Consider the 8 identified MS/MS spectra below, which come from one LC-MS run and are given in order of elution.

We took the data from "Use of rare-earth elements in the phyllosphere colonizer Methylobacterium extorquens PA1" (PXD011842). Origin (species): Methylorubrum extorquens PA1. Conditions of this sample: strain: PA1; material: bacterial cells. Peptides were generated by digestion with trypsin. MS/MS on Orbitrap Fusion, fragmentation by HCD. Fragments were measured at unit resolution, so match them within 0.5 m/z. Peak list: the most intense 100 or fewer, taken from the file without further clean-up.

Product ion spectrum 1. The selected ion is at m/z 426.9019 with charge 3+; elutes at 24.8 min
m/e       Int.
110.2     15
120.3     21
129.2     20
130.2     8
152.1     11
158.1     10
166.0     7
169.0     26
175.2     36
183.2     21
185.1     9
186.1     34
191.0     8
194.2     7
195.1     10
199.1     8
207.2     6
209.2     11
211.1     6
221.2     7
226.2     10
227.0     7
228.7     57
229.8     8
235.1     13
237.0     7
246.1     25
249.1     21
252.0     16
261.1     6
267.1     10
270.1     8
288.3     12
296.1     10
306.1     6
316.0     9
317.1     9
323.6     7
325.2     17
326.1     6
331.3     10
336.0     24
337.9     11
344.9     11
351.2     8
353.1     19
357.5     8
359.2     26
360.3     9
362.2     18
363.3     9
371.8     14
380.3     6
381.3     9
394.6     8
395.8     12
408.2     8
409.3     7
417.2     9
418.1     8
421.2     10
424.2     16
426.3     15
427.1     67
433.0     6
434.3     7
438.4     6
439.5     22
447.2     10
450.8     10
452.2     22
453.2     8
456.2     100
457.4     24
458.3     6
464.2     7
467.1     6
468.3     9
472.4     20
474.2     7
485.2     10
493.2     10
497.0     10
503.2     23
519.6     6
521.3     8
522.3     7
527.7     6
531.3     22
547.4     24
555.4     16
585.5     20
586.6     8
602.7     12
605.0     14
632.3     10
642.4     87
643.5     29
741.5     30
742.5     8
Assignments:
y4 456.2
y6 642.4
y4(2+) 228.7
y1 175.2
b2 186.1
y7 741.5
y6 M+1 643.5
y3 359.2
b2-NH3 169.0
y2 246.1
y11(2+) 547.4
y4 M+1 457.4
y5 555.4
a2 or y1-NH3 158.1
y10(2+) 497.0
y9(2+) 468.3
y3 M+1 360.3
b3-NH3 or b6(2+) 270.1
y7 M+1 742.5
Sequences that fit:
* GQTGGHVSVPIAR (confidence 99%)

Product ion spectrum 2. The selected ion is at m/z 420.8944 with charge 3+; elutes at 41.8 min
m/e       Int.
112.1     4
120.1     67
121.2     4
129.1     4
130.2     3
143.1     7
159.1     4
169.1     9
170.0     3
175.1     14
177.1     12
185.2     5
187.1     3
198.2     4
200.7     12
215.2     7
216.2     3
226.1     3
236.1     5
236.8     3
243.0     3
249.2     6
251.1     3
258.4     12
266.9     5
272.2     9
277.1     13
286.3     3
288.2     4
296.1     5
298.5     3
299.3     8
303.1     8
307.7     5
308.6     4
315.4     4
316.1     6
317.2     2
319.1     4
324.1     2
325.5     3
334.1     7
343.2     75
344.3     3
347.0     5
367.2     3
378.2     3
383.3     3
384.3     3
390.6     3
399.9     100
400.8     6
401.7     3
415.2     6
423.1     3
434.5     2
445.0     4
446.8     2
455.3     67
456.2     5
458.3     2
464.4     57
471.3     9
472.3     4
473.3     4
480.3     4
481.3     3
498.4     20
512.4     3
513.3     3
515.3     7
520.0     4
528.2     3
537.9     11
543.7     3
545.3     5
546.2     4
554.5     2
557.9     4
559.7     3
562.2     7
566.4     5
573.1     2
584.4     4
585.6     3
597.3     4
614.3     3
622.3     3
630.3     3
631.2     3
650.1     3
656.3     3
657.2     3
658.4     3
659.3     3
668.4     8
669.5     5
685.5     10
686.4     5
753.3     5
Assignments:
y7(2+) 399.9
y6(2+) 343.2
y8-H2O(2+) 455.3
immonium F 120.1
y8(2+) 464.4
y4-NH3 498.4
y1 175.1
y4(2+) 258.4
y9(2+) 537.9
y6 685.5
b2-H2O 169.1
y2 272.2
y4 515.3
y6 M+1 686.4
y5 614.3
b2 187.1
Sequences that fit:
* EGFEIAVSRPR (confidence 99%)
Organism: Methylorubrum extorquens

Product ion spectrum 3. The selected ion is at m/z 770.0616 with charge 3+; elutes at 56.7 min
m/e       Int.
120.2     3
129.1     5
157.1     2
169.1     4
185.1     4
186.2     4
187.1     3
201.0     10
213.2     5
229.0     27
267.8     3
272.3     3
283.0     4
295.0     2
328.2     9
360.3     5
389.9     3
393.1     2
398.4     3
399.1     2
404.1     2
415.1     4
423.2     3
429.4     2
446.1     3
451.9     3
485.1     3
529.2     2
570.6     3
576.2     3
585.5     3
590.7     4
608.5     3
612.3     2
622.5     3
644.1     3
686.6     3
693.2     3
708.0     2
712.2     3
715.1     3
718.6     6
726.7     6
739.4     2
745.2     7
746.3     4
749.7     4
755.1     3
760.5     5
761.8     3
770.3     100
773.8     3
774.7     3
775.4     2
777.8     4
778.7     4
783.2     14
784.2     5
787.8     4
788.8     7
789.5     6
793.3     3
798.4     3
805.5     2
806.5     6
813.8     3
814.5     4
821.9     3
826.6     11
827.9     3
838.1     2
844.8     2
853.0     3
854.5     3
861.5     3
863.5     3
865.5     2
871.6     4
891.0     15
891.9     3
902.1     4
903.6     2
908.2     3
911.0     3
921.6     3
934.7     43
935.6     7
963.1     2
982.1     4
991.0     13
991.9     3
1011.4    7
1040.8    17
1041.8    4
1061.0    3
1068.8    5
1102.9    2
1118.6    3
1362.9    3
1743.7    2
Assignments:
y18(2+) 934.7
b2 229.0
y20(2+) 1040.8
y17(2+) 891.0
y15(2+) 783.2
y19(2+) 991.0
y16(2+) 826.6
a2 201.0
b3 328.2
y14(2+) 718.6
y1-H2O 129.1
y19-H2O(2+) 982.1
b4-H2O 423.2
Sequences that fit:
* VEVISESEGTAGGYREVVAEVK (confidence 99%)
Organism: Methylorubrum extorquens

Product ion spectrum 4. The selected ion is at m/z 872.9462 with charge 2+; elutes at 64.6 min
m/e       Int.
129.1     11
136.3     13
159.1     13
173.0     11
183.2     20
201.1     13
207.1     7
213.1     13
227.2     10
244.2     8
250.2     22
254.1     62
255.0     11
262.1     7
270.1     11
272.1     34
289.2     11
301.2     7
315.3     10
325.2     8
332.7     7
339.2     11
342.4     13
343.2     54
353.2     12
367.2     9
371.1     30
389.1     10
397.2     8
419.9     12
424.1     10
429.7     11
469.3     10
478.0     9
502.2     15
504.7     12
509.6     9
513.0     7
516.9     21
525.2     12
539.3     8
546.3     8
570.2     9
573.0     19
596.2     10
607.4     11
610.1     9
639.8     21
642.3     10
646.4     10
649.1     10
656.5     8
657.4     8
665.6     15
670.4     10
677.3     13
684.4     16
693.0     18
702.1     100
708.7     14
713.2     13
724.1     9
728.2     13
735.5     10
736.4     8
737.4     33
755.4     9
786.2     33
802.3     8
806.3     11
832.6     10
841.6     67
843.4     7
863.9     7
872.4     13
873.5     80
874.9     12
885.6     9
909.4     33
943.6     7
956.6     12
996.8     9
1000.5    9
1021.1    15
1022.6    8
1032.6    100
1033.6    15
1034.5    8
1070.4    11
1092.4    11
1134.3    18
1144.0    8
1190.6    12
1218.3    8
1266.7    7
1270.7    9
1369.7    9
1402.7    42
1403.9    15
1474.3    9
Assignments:
y14(2+) 702.1
y10 1032.6
b3-H2O 254.1
b4 343.2
y14 1402.7
b3 272.1
y15(2+) 737.4
y10(2+) 516.9
b2-H2O 183.2
y10 M+1 1033.6
b2 201.1
y12 1190.6
y6-H2O 646.4
y7 735.5
b4-H2O 325.2
a3 244.2
p-H2O(2+) 863.9
Sequences that fit:
* VTAAPDGTPEAAFLASAR (confidence 99%)

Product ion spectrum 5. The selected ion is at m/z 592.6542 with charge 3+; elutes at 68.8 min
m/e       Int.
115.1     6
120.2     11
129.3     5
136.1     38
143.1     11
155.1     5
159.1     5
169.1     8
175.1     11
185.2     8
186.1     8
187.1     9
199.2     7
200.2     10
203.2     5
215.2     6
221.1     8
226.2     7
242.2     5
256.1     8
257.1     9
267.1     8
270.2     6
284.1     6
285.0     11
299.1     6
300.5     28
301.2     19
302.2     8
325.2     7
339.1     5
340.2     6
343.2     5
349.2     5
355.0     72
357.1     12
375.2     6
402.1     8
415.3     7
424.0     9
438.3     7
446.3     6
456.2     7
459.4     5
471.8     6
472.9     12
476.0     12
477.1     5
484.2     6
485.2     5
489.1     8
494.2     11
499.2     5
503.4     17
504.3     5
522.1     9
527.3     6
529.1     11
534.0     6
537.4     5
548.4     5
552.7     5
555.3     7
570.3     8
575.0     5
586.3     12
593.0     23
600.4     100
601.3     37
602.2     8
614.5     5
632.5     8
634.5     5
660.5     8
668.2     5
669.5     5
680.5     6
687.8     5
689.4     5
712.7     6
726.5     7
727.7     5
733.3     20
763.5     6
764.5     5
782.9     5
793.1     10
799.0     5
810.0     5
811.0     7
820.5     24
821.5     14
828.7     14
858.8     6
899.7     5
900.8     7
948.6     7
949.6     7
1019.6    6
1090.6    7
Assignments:
y6 600.4
immonium Y 136.1
y6 M+1 601.3
y8 820.5
y5 503.4
y8 M+1 821.5
b2 143.1
y1 175.1
b6 555.3
b5-H2O 438.3
y11 1090.6
y10 1019.6
y4 446.3
y7 763.5
y5 M+1 504.3
Sequences that fit:
* AALTVVMAAQGYPGAVTR (confidence 99%)
Organism: Methylorubrum extorquens

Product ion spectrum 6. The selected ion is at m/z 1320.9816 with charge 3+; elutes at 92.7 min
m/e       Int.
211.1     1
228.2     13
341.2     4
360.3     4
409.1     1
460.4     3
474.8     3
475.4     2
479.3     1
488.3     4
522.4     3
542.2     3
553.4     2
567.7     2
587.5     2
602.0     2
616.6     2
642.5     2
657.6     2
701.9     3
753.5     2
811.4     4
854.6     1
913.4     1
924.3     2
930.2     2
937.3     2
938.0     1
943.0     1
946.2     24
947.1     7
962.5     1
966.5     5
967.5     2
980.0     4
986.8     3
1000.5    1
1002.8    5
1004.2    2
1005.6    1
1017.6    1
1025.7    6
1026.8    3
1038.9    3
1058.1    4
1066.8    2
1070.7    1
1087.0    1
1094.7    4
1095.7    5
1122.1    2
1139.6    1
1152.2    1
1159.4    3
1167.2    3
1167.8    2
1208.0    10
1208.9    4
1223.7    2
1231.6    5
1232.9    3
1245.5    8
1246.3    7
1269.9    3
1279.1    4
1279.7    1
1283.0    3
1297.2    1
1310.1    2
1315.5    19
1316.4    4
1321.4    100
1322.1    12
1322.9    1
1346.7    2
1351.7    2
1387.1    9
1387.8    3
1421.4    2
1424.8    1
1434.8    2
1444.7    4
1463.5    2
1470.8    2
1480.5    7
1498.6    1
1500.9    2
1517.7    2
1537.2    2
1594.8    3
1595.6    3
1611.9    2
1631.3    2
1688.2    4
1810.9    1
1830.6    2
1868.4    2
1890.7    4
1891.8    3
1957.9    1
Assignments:
y18(2+) 946.2
b2 228.2
y34(3+) 1208.0
y26(2+) 1387.1
y35(3+) 1245.5
y8 966.5
y19(2+) 1002.8
y11 1231.6
b3 341.2
b4 488.3
y27(2+) 1444.7
y32(2+) 1688.2
b18(2+) 980.0
y4 522.4
y30(2+) 1594.8
b5 587.5
y8 M+1 967.5
y21-H2O(2+) 1122.1
y20(2+) 1066.8
y28-H2O(2+) 1470.8
y29(2+) 1537.2
y12 1346.7
b2-NH3 211.1
y34(2+) 1810.9
b18 1957.9
y3 409.1
Sequences that fit:
* VQLFVDADDADAKQLAEQIPSTTSADHGAPFAEIFSR (confidence 90%)
Organism: Methylorubrum extorquens

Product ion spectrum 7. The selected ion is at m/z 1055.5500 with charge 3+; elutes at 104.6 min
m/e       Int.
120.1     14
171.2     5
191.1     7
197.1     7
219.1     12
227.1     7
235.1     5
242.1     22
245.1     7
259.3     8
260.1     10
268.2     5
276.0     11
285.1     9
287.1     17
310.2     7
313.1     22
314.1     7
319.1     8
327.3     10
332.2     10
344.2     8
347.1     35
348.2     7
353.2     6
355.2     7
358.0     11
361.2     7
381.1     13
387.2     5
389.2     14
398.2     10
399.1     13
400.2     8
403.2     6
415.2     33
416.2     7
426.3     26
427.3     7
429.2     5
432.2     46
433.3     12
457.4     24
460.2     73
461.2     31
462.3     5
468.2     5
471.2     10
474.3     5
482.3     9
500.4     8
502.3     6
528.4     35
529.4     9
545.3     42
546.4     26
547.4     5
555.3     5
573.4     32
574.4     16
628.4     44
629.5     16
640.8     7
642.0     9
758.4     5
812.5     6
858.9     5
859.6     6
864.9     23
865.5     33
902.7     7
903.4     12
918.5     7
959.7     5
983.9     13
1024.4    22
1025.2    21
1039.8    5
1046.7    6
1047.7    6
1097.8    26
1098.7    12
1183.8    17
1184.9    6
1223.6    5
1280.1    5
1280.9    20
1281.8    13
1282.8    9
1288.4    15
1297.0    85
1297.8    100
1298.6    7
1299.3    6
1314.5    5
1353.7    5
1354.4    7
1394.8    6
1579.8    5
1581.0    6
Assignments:
y25(2+) 1297.0
y4 or b5 460.2
y6 628.4
b6 573.4
y21(2+) 1097.8
y25(3+) 864.9
y20(2+) 1024.4
y12 1280.9
y11 or y23(2+) 1183.8
y6 M+1 629.5
immonium F 120.1
y3 or b4 389.2
y12 M+1 1281.8
b2 219.1
b3 332.2
y2 260.1
a2 191.1
y12(2+) 640.8
y15 M+1 1581.0
y10 1046.7
y8 812.5
b6-H2O 555.3
y9 959.7
y15 1579.8
Sequences that fit:
* FALGALPEGDFPDLAAGELPHSFAIPAAELK (confidence 99%)

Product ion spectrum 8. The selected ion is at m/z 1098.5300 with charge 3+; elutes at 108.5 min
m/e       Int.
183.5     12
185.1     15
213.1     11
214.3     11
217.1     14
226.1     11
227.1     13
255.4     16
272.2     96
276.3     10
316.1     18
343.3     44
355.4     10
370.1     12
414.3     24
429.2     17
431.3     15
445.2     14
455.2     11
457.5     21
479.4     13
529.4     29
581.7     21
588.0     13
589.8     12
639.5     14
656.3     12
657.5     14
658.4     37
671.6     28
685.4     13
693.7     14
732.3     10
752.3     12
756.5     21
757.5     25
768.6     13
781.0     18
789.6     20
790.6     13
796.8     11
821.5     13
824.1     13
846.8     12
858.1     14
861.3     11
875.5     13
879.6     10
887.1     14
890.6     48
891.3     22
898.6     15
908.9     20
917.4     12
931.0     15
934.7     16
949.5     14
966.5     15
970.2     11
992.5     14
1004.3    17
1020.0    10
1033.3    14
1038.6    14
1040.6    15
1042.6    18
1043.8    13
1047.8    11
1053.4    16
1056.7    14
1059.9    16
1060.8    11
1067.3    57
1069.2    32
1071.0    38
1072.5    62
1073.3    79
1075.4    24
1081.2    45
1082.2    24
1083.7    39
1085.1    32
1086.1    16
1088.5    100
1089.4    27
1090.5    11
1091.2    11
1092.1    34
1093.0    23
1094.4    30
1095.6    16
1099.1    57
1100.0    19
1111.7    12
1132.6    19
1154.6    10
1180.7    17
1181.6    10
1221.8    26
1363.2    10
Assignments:
y10 1088.5
y2 272.2
y8 890.6
y3 343.3
y6 658.4
y5 529.4
y10 M+1 1089.4
y4 414.3
b7 756.5
b9 966.5
y18(2+) 992.5
b2 213.1
Sequences that fit:
* VLVSEIDPIC(+57.02)ALQAAM(+15.99)EGYEVVTMEDAAPR (confidence 90%)
Organism: Methylorubrum extorquens